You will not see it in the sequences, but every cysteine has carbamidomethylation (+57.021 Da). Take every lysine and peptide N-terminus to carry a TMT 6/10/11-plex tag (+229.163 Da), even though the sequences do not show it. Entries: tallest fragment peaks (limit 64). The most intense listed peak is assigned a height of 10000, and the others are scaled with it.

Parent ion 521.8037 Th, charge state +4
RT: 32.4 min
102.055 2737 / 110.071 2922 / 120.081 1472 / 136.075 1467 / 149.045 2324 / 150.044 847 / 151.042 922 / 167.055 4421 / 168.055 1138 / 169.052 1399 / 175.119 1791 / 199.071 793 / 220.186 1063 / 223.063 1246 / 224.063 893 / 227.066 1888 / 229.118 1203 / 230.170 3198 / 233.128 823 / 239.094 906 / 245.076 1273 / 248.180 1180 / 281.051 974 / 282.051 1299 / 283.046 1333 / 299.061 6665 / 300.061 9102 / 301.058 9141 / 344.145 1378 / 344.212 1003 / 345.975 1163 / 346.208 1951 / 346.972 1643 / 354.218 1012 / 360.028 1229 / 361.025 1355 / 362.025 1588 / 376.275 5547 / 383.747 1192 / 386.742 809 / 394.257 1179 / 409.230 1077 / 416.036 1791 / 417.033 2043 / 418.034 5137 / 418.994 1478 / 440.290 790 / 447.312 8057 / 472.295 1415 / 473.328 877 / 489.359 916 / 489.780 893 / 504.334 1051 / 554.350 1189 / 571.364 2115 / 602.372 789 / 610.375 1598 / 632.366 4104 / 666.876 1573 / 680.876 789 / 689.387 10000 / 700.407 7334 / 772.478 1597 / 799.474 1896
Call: NPEVIRPIDNPYAK
Probability correct: 0.90
Formula: C89[13C]8H156N22[15N]2O26
Precursor mass error: +1.2 ppm
Share of listed intensity explained: 27%
Cleavages seen: 6 of 13
Protein: Dihydroxy-acid dehydratase (ilvD, A0A6P1ZKK4)
Residues: 358-371
Taxon: Oceanidesulfovibrio marinus
Order not fixed by the main ion series: P2-D9
What each peak is:
ion	m/z
immonium E	102.055
immonium Y	136.075
tag ion	230.170
b1	344.212
y4²⁺	354.218
y1	376.275
y2	447.312
y3	610.375
b9²⁺	632.366
b10-NH3²⁺	680.876
b10²⁺	689.387

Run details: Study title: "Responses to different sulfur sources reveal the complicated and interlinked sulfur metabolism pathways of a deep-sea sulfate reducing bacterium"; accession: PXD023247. Taxonomy: Oceanidesulfovibrio marinus. Recorded for this sample: run type: fraction series; strain: CS1; material: cells. Peptides were produced with trypsin as the protease. The measurements used Q Exactive Plus as the mass spectrometer and HCD for fragmentation.